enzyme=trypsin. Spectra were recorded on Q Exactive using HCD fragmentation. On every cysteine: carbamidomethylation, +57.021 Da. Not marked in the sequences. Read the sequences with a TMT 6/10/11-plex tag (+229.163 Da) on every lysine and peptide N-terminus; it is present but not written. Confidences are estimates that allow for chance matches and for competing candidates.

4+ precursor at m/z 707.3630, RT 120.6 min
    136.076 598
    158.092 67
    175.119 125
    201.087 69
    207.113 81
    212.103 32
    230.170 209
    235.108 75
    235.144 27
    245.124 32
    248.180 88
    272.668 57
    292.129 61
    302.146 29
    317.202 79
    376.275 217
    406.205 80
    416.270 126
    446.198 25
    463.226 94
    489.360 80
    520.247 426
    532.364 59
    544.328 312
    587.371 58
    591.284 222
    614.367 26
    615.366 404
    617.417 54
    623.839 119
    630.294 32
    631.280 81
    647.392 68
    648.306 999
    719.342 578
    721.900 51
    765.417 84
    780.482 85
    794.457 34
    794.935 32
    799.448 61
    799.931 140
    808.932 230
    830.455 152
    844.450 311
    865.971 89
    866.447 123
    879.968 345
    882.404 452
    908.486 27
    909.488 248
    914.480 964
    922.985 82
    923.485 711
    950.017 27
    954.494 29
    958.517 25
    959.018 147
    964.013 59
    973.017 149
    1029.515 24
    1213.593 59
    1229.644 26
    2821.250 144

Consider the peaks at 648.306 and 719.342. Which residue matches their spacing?
The two peaks differ by 71.036; this matches alanine (A), residue mass 71.037.

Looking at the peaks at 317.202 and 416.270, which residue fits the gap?
The gap amounts to 99.068; the matching residue is valine (V) at residue mass 99.068.

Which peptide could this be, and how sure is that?
1) SVQAPSYGARPVSSAASVYAGAGGSGSR: 0.99

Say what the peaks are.
136.076 (imm(Y)), 158.092 (y1-NH3), 175.119 (y1), 207.113 (int. YA-CO), 230.170 (cleaved tag), 235.108 (int. YA), 245.124 (y2-NH3), 292.129 (int. YGA), 302.146 (y3-NH3), 317.202 (b1), 406.205 (y4), 416.270 (b2), 446.198 (y5-NH3), 463.226 (y5), 520.247 (y6), 544.328 (b3), 587.371 (a4), 591.284 (y7), 615.366 (b4), 623.839 (b10++), 630.294 (y8-H2O), 631.280 (y8-NH3), 648.306 (y8), 719.342 (y9), 721.900 (b12++), 765.417 (b13++), 799.448 (b6), 799.931 (b14-H2O++), 808.932 (b14++), 844.450 (b15++), 879.968 (b16++), 882.404 (y10), 914.480 (b17-H2O++), 923.485 (b17++), 964.013 (b18-H2O++), 973.017 (b18++), 1229.644 (b10-NH3)

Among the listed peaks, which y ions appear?
y1, y4, y5, y6, y7, y8, y9 and y10.

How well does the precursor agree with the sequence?
Error -1.1 ppm vs. calculated m/z 707.3638.

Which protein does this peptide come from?
Keratin, type I cytoskeletal 18 (KRT18, P05783), residues 18 to 45.